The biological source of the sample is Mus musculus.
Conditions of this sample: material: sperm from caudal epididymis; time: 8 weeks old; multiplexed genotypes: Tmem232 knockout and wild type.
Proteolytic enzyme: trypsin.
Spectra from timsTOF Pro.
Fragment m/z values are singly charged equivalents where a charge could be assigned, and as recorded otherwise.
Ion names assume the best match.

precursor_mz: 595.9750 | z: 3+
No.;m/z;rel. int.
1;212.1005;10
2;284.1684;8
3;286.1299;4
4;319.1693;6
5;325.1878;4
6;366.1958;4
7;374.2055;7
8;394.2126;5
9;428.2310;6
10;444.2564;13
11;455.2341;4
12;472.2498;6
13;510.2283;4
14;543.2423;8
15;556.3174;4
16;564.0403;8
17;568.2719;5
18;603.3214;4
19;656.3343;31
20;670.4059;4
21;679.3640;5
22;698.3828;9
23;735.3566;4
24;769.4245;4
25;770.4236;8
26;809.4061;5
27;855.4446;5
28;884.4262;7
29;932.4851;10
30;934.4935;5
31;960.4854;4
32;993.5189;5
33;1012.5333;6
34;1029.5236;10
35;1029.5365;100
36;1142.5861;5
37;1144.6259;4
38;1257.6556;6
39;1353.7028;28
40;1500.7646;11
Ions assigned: y(2)+ (284.1684) | y(4)+ (428.2310) | y(5)+ (543.2423) | y(6)+ (656.3343) | y(7)+ (769.4245) | y(8)+ (932.4851) | y(9)+ (1029.5365) | y(12)+ (1353.7028) | y(13)+ (1500.7646) | internal PN (212.1005) | internal PNL (325.1878) | internal LPY (374.2055) | internal PNLPYL (698.3828)
Shortlist: {"GLDFPNLPYLIDGSHK": 0.99}
PTMs: none; Chemical formula: C83H124N20O24; Monoisotopic mass: 1784.9097 Da; Error: -3.7 ppm; Intensity explained: 61%; Backbone bonds with an ion: 9 of 15; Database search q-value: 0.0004; Measured neutral mass: 1784.903 Da; Residues whose order the peaks leave open: G1-D3, P5-L7, G13-S14, H15-K16